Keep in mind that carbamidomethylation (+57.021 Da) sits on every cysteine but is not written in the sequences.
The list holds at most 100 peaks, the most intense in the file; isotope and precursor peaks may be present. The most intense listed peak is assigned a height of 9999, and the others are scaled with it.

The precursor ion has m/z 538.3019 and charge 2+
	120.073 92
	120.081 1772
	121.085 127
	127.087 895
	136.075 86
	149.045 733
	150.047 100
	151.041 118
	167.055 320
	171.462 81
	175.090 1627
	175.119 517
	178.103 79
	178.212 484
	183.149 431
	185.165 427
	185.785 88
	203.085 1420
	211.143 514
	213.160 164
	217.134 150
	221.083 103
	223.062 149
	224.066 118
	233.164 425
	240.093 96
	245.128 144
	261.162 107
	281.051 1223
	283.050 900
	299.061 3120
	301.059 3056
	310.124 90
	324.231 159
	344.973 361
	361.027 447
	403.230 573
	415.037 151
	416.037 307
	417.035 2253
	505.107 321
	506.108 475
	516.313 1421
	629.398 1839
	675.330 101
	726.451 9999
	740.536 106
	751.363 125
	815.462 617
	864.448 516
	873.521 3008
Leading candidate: AMFPLIVER (prob. 99%)
Elemental formula: C50H82N12O12S
Matched intensity: 57%
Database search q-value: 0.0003
What each peak is: 120.081 (immonium F), 121.085 (immonium F iso1), 175.090 (a2), 175.119 (y1), 183.149 (internal-PL-CO), 185.165 (internal-IV-CO), 203.085 (b2), 211.143 (internal-PL), 213.160 (internal-IV), 217.134 (internal-FP-CO), 245.128 (internal-FP), 324.231 (internal-PLI), 403.230 (y3), 516.313 (y4), 629.398 (y5), 726.451 (y6), 873.521 (y7)

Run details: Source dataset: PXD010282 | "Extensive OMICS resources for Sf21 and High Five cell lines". The study covers Spodoptera frugiperda and Trichoplusia ni. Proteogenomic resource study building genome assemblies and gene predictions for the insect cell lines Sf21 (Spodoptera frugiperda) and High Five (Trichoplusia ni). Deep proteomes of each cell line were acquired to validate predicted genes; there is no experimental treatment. Sample conditions: strain: High Five; material: cells; extract: tryptic peptides, high pH reversed-phase prefractionated; method: MaxQuant Andromeda peak list, HCD FTMS. Proteolysis: trypsin. Multiply charged fragments may be listed at their singly charged m/z, since the data were charge-deconvoluted.